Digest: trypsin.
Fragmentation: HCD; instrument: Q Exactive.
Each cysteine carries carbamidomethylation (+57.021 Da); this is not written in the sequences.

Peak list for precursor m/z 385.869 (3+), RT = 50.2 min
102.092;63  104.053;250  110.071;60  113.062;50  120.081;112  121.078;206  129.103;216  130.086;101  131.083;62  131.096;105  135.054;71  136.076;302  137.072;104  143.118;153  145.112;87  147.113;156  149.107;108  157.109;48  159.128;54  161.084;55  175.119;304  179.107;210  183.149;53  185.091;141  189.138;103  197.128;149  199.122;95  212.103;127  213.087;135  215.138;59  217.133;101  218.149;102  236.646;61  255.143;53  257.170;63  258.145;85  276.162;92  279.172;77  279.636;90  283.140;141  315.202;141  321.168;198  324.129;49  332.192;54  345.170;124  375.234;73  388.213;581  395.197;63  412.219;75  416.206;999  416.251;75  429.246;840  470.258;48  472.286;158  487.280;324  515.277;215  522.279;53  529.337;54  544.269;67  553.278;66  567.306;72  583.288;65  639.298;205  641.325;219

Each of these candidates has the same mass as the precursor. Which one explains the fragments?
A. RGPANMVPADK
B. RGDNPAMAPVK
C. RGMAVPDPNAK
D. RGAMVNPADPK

Choose C, RGMAVPDPNAK. Matches (b and y ions) = 2 for A, 1 for B, 11 for C and 6 for D.

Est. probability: 99%
Peak annotations: 147.11 (y1); 218.15 (y2); 332.19 (y3); 429.25 (y4); 544.27 (y5); 641.33 (y6); 321.17 (y6(2+)); 345.17 (b3); 416.21 (b4); 515.28 (b5); 258.15 (b5(2+)); 129.10 (y1-18); 130.09 (y1-17); 412.22 (y4-17); 388.21 (a4); 487.28 (a5); 283.14 (int(PNA)); 104.05 (imm(M))